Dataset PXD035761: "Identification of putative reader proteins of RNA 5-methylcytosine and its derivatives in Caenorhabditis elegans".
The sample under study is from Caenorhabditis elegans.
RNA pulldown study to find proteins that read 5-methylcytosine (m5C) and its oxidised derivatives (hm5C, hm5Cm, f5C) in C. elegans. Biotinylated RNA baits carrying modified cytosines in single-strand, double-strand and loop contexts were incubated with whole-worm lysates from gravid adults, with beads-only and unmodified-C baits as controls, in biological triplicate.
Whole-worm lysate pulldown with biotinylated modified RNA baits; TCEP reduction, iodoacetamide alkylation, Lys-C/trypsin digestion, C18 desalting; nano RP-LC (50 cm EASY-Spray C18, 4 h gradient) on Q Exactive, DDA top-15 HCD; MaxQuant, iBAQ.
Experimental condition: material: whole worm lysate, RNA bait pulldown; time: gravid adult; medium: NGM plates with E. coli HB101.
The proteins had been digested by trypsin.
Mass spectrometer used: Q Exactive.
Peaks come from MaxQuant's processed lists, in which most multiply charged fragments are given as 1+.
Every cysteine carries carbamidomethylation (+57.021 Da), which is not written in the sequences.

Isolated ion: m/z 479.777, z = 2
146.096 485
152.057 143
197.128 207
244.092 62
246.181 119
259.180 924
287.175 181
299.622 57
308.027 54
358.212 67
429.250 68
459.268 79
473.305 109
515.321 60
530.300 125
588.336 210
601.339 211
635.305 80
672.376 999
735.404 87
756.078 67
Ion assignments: 459.27: y5+ | 530.30: y6+ | 601.34: y7+ | 672.38: y8+ | 287.18: b2+ | 358.21: b3+ | 429.25: b4+ | 259.18: a2+
Best candidate: (+26.02)-LFAAAGLGGR
Estimated confidence: 35%
Precursor neutral mass: 957.539 Da